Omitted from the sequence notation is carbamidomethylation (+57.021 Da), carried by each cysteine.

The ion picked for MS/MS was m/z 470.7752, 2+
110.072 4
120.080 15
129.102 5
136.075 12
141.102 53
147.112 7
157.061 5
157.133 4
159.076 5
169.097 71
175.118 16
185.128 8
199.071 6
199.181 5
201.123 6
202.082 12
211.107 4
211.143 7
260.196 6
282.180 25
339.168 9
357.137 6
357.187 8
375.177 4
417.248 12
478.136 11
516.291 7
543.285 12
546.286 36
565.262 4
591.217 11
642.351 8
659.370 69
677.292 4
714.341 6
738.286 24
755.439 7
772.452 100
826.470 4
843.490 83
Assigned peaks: 175.118 -> y1 +R | 417.248 -> y3 +LE | 546.286 -> y4 +E | 659.370 -> y5 +L | 772.452 -> y6 +L | 843.490 -> y7 +A | 169.097 -> b2 +PA | 282.180 -> b3 +L | 826.470 -> y7-NH3 | 141.102 -> a2 | 157.133 -> internal-AL-CO | 185.128 -> internal-AL
Peptide call: PALLELER (0.99)
Formula: C42H73N11O13
Calculated mass: 939.5389 Da
Mass error: -3.3 ppm
Intensity explained: 68%
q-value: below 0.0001
Protein: Protein phosphatase 1 regulatory subunit 12C (PPP1R12C, Q9BZL4)
Taxon: Homo sapiens
Order taken from the database: L6-E7

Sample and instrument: This one is from Homo sapiens. Biopsy ground in liquid nitrogen, TCA/acetone precipitation, urea solubilisation, reduction/alkylation, trypsin digestion; EASY-nLC 1200 nanoflow LC, Orbitrap Exploris 480, label-free. Digestion of the proteins employed trypsin. Precursors were fragmented using HCD; instrument: Orbitrap Exploris 480.